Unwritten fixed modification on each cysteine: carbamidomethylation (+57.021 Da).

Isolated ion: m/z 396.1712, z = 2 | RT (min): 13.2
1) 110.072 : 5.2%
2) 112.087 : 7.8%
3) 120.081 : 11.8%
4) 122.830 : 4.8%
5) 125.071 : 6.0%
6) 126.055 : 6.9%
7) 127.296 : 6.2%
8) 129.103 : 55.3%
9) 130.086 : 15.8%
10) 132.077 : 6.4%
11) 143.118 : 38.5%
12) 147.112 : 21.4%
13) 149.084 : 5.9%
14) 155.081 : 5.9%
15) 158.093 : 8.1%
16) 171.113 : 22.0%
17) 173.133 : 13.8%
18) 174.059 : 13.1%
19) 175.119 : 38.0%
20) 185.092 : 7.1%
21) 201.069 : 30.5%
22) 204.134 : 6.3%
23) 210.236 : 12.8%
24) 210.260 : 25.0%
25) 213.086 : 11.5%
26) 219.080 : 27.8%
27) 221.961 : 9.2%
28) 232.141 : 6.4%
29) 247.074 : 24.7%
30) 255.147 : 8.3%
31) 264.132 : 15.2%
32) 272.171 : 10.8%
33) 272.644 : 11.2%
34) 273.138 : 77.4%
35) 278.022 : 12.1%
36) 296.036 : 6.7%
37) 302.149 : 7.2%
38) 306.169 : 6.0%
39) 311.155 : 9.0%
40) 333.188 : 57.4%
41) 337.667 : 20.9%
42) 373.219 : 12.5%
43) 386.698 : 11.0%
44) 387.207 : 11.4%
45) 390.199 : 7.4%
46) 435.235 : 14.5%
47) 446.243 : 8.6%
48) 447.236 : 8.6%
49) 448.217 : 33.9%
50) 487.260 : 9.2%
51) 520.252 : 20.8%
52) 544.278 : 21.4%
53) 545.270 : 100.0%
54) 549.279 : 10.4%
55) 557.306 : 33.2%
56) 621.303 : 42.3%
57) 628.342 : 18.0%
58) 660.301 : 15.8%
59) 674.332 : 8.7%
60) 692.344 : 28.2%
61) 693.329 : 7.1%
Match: MDPN[Deamidated]TGR
P(correct): 99%
Mods: deamidation on N4
Calculated monoisotopic mass: 790.3280 Da
Share of listed intensity explained: 37%
Bond coverage: 6 of 6
Residues the ladder does not order: none
Explained peaks: 112.087 -> R-NH3 immonium, 158.093 -> y1-NH3, 175.119 -> y1, 219.080 -> a2, 232.141 -> y2, 247.074 -> b2, 264.132 -> y5-H2O++, 273.138 -> y5++, 333.188 -> y3, 448.217 -> y4, 545.270 -> y5, 660.301 -> y6

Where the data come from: The specimen is from Homo sapiens. Protein cleavage by trypsin. The instrument in this experiment was LTQ Orbitrap; ions were fragmented by HCD.